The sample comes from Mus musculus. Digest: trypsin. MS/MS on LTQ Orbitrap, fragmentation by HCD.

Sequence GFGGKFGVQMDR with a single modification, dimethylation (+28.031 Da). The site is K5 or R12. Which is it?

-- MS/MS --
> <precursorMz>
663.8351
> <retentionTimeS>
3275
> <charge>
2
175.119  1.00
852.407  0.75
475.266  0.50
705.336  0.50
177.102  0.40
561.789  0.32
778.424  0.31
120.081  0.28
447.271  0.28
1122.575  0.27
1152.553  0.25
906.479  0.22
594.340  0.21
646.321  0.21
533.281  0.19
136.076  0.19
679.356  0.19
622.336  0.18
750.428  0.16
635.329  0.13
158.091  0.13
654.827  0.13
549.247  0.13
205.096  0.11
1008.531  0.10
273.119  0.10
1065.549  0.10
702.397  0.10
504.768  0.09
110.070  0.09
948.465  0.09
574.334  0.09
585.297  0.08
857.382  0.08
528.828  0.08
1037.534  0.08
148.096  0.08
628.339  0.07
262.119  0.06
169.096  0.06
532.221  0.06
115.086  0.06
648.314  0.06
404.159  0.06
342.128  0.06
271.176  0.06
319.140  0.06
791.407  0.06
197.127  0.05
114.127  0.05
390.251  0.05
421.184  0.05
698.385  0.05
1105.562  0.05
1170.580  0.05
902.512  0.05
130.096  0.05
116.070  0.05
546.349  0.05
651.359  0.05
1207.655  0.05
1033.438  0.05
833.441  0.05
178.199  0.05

The modification is on K5: GFGGK[+28.0313]FGVQMDR. The observation of y1 at 175.119, b5 at 475.266 and y7 at 852.407 is consistent with K5 and inconsistent with R12.

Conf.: fairly high, 90%
Interpreted peaks: immonium F (120.081); y1-17 (158.091); y1 (175.119); a2 (177.102); b2 (205.096); b3 (262.119); int(GGK[+28.0313]) (271.176); y2-17 (273.119); b4 (319.140); y3-17 (404.159); y3 (421.184); a5 (447.271); b5 (475.266); y8^2+ (504.768); y4-17 (532.221); y9^2+ (533.281); y4 (549.247); y10^2+ (561.789); a6 (594.340); b6 (622.336); y11^2+ (635.329); y5 (648.314); a7 (651.359); prec-18^2+ (654.827); b7 (679.356); y6 (705.336); a8 (750.428); b8 (778.424); y7 (852.407); b9 (906.479); y8 (1008.531); b10 (1037.534); y9 (1065.549); y10 (1122.575); b11 (1152.553)